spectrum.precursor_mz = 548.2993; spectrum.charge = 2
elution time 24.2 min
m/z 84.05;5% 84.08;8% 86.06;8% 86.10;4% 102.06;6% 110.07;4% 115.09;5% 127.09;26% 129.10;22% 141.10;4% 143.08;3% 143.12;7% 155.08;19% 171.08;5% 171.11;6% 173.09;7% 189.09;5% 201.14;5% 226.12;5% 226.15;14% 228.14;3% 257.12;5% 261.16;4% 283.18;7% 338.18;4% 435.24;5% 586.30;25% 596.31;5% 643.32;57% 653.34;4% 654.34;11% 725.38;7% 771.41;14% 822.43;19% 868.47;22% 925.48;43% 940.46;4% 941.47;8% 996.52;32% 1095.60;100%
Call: VAGPKGPAGERG
Chance of being right: 99%
Mods: none; Calculated monoisotopic mass: 1094.5833 Da; Intensity explained: 62%; Organism: Homo sapiens; Precursor neutral mass: 1094.584 Da; Order not fixed by the main ion series: P7-G12
Marked peaks: 84.05 Imm-E-H2O | 84.08 Imm-K-NH3 | 102.06 Imm-E | 143.12 a2 | 171.11 b2 | 226.12 internal AGP | 228.14 b3 | 283.18 internal GPK | 586.30 y6 | 643.32 y7 | 771.41 y8 | 868.47 y9 | 925.48 y10 | 996.52 y11 | 1095.60 precursor

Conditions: This sample is of Homo sapiens origin. The sample: material: tooth enamel (archaeological remains). The analysis was done without digesting the sample with a protease. MS/MS acquired on Q Exactive.